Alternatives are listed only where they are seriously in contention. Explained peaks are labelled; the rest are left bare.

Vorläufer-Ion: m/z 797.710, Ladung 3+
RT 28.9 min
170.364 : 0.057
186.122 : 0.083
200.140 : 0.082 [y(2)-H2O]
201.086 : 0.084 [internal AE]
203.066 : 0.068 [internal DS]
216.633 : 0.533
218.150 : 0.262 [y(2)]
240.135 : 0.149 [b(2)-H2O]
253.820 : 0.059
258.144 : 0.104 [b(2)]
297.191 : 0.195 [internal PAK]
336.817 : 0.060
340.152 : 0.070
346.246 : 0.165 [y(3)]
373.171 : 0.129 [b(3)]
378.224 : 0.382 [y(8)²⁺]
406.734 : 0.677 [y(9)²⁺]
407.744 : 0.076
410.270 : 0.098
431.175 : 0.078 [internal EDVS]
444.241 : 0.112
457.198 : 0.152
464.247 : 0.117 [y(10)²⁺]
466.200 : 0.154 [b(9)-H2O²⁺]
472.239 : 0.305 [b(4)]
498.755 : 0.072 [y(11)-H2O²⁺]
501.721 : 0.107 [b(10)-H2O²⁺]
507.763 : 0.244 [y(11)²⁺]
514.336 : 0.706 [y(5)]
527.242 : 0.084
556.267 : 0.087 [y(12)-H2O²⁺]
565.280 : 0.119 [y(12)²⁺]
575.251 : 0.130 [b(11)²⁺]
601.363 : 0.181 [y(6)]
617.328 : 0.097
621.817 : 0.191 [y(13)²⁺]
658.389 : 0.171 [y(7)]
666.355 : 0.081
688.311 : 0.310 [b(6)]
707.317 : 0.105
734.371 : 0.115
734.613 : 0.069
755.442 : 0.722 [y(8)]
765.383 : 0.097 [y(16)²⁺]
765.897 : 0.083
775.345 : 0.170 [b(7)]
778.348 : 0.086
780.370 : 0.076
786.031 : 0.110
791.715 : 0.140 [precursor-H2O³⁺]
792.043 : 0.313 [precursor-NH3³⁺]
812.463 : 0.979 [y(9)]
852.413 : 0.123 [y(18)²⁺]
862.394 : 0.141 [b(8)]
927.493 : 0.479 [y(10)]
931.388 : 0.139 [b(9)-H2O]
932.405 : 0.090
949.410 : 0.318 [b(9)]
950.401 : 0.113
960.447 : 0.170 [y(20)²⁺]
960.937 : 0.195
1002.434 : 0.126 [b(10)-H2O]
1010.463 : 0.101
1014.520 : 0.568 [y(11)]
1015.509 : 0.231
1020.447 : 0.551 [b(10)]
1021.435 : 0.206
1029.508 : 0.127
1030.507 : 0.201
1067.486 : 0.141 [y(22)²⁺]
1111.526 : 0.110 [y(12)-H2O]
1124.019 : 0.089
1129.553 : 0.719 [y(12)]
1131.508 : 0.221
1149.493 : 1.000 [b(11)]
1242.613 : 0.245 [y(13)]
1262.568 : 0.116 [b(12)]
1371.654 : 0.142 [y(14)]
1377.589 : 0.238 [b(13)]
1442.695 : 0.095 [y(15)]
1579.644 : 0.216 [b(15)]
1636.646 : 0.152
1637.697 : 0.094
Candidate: KEDVSESSSAELDSDGPGSPAKAK [99%]
PTMs: none; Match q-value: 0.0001; Protein: Treacle protein (Tcof1, O08784); Location: 481-504; Protein's organism: Mus musculus

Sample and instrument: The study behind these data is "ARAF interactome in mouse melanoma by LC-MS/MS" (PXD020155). The origin of the sample is Mus musculus. Conditions of this sample: strain: NRAS-mutated mouse melanoma cells; material: cultured melanoma cells; medium: HAM F-12 with 10% fetal bovine serum; extract: anti-ARAF immunoprecipitation, on-bead tryptic digest. The proteins underwent trypsin digestion. Spectra were recorded on Q Exactive HF-X using HCD fragmentation.